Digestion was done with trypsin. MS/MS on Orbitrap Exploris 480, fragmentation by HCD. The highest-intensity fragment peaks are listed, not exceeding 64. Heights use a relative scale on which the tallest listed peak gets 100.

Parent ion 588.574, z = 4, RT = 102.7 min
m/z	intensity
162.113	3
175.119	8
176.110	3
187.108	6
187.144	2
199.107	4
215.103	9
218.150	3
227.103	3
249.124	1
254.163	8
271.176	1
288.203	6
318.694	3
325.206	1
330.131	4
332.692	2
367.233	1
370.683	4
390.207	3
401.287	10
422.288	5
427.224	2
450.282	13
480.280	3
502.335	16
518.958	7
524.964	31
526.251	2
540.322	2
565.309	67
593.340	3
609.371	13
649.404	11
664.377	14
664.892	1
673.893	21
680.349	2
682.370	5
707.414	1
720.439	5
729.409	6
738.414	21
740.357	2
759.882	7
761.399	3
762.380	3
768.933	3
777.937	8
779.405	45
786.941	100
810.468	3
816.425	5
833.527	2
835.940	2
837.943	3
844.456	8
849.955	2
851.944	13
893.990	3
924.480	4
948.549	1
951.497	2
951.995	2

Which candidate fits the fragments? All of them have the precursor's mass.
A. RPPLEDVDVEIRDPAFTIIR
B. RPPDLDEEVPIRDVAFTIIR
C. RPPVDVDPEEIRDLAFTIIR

C

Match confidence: almost certain, 99%
Peak assignments:
175.119: y1
176.110: b3++
187.108: internal-VD-CO
199.107: internal-PE-CO
215.103: internal-VD
227.103: internal-PE
249.124: internal-FT
254.163: b2
271.176: y2-NH3
288.203: y2
325.206: y5++
330.131: internal-DVD
332.692: b6++
390.207: b7++
401.287: y3
422.288: a4
450.282: b4
502.335: y4
524.964: y13+++
526.251: internal-PVDVD
565.309: b5
609.371: y10++
649.404: y5
664.377: b6
664.892: y11-H2O++
673.893: y11++
720.439: y6
729.409: y12-H2O++
738.414: y12++
740.357: internal-PEEIRD
759.882: b13++
761.399: b7-H2O
762.380: b7-NH3
777.937: y13-H2O++
779.405: b7
786.941: y13++
816.425: b14++
833.527: y7
835.940: y14-NH3++
844.456: y14++
851.944: b15++
893.990: y15++
948.549: y8
951.497: y16++
951.995: y16++ isotope